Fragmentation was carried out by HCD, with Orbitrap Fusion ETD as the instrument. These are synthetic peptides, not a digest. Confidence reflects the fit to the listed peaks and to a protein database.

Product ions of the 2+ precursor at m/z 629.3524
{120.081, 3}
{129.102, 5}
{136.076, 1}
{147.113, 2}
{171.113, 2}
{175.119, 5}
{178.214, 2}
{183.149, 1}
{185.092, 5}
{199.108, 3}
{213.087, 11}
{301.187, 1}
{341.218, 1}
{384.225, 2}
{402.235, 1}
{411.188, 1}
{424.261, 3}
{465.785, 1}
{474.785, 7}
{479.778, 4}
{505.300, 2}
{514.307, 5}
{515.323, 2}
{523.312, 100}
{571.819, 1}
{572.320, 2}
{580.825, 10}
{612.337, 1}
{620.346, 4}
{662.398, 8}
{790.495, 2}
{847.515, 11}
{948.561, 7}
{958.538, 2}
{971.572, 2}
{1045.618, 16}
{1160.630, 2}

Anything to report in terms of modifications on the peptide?
No reportable modification.

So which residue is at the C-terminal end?
Arginine, symbol R.

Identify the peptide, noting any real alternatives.
PDPTGKFNLIR (confidence 99%)

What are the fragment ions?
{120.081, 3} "immonium F"
{129.102, 5} "none"
{136.076, 1} "none"
{147.113, 2} "none"
{171.113, 2} "internal PT-CO"
{175.119, 5} "y1"
{178.214, 2} "none"
{183.149, 1} "none"
{185.092, 5} "a2"
{199.108, 3} "internal PT"
{213.087, 11} "b2"
{301.187, 1} "none"
{341.218, 1} "internal NLI"
{384.225, 2} "internal PTGK"
{402.235, 1} "none"
{411.188, 1} "b4"
{424.261, 3} "y7^2"
{465.785, 1} "none"
{474.785, 7} "y8^2"
{479.778, 4} "none"
{505.300, 2} "none"
{514.307, 5} "y9-H2O^2"
{515.323, 2} "none"
{523.312, 100} "y9^2"
{571.819, 1} "y10-H2O^2"
{572.320, 2} "y10-H2O^2+i"
{580.825, 10} "y10^2"
{612.337, 1} "none"
{620.346, 4} "prec-H2O^2"
{662.398, 8} "y5"
{790.495, 2} "y6"
{847.515, 11} "y7"
{948.561, 7} "y8"
{958.538, 2} "none"
{971.572, 2} "none"
{1045.618, 16} "y9"
{1160.630, 2} "none"

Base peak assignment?
The peak at m/z 523.312 is the ion y9^2, which here means the last 9 residues (PTGKFNLIR), charge 2+.